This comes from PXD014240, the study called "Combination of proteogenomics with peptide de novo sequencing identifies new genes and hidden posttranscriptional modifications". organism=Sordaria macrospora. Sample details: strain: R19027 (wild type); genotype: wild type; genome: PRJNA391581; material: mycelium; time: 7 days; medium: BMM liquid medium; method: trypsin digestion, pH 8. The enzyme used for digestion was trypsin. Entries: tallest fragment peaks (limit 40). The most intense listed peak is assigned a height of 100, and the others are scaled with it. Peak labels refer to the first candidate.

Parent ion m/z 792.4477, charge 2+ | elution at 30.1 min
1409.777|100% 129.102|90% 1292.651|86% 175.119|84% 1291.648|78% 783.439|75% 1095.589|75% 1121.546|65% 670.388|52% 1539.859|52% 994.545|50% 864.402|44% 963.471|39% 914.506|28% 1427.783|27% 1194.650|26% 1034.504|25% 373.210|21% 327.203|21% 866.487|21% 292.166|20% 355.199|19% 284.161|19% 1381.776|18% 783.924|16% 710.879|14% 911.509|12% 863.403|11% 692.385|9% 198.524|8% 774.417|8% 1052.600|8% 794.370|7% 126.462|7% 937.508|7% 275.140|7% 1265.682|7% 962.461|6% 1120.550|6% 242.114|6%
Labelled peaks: {"y1 +R": 175.119, "y6": 670.388, "y14++": 692.385, "b4": 373.210, "b10": 914.506, "b15": 1409.777, "y8-NH3": 866.487, "y11-NH3": 1095.589, "y12-NH3": 1194.650, "b3-H2O": 284.161, "b4-H2O": 355.199, "a15": 1381.776, "precursor-H2O++": 783.439}
Potential peptides:
1. LSTAVTGAGRPVGLER	0.90
Mods: none
Formula: C67H118N22O22
Calculated mass: 1582.8791 Da
Intensity explained: 43%
Cleavages seen: 4 of 15
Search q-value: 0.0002
Source protein: Trehalose-6-phosphate phosphatase (SMACR_07606, A0A8S9A197)
Taxon: Sordaria macrospora
Order taken from the database: L1-S2, T3-A4, V5-R10, P11-E15